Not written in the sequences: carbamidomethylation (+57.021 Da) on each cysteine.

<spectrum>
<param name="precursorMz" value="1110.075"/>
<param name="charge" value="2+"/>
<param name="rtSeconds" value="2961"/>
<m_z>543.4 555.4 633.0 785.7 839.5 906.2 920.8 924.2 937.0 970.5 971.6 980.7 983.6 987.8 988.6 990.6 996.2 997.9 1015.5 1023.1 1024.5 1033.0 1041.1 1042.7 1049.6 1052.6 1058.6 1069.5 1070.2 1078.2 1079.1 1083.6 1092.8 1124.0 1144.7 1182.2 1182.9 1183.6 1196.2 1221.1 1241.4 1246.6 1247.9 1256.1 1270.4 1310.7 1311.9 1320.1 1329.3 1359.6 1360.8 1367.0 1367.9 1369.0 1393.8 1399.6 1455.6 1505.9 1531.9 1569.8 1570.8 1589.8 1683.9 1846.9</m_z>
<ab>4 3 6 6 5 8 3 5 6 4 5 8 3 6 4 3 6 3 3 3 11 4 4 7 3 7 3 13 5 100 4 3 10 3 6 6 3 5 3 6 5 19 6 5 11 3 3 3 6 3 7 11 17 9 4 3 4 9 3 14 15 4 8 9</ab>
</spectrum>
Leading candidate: TASIYNPIIYIMM[+15.9949]NKQFR - 0.75 / TASIYNPIIYIM[+15.9949]MNKQFR - 0.20
Too few site-determining ions to place the modification firmly.
Protein: Rhodopsin (Rho, P51489); Position in protein: 297-314; Measured neutral mass: 2218.135 Da
Matched peaks (first sequence): {"839.5": "y6", "924.2": "y14++", "970.5": "y7", "980.7": "y15++", "1024.5": "y16++", "1083.6": "y8", "1246.6": "y9", "1359.6": "y10", "1569.8": "y12", "1570.8": "y12 M+1", "1683.9": "y13", "1846.9": "y14"}

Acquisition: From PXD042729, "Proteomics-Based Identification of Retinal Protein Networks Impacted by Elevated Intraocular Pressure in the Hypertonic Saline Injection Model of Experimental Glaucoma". Taxonomy: Rattus norvegicus. The sample: strain: Brown Norway; material: retina. The protein sample was treated with trypsin for digestion. The instrument in this experiment was LTQ Orbitrap Velos. Expect fragment mass errors of up to 0.5 m/z.